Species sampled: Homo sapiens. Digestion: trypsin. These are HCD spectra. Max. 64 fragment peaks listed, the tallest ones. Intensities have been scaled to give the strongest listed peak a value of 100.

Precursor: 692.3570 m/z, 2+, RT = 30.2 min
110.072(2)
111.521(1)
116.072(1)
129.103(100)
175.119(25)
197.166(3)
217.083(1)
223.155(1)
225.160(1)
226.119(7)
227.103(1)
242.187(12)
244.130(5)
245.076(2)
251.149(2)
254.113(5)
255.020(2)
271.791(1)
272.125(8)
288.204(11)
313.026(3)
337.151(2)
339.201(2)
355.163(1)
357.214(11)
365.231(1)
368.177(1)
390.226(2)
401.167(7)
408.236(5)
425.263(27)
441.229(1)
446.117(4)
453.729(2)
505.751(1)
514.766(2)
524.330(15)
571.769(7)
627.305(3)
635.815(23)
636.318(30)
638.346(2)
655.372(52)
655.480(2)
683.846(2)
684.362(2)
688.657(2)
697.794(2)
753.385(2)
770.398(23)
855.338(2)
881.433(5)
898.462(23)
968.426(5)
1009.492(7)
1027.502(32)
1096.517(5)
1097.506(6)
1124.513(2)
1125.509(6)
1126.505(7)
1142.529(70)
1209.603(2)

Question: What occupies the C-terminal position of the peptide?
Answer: R, that is, arginine.

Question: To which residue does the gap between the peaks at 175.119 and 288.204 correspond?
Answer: Between the peaks lies a gap of 113.085, matching leucine or isoleucine (L/I), for which the residue mass is 113.084.

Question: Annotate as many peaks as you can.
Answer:
m/z 110.072: imm(H)
m/z 175.119: y1
m/z 217.083: int(DE-28)
m/z 223.155: int(HI-28)
m/z 225.160: b2-17
m/z 242.187: b2
m/z 244.130: int(KD)
m/z 245.076: int(DE)
m/z 251.149: int(HI)
m/z 288.204: y2
m/z 339.201: b3-18
m/z 357.214: b3
m/z 368.177: int(MVH)
m/z 408.236: y3-17
m/z 425.263: y3
m/z 524.330: y4
m/z 571.769: y9^2
m/z 627.305: y10-17^2
m/z 635.815: y10^2
m/z 636.318: y10^2+i
m/z 638.346: y5-17
m/z 655.372: y5
m/z 683.846: p-17^2
m/z 770.398: y6
m/z 881.433: y7-17
m/z 898.462: y7
m/z 1009.492: y8-18
m/z 1027.502: y8
m/z 1096.517: b9
m/z 1124.513: y9-18
m/z 1125.509: y9-17
m/z 1126.505: y9-17+i
m/z 1142.529: y9
m/z 1209.603: b10

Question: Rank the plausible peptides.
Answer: IKDEQDMVHIR - near certain

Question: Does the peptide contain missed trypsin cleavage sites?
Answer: The enzyme failed to cut after K2, giving a count of 1.

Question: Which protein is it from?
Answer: NUAK family SNF1-like kinase 1 (NUAK1, O60285), residues 91 to 101.

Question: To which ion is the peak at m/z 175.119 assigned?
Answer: Ion y1 is the peak at m/z 175.119: the last residue (R), charge 1+.

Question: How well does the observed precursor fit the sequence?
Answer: From the calculated m/z, 692.3561, an error of +1.3 ppm follows.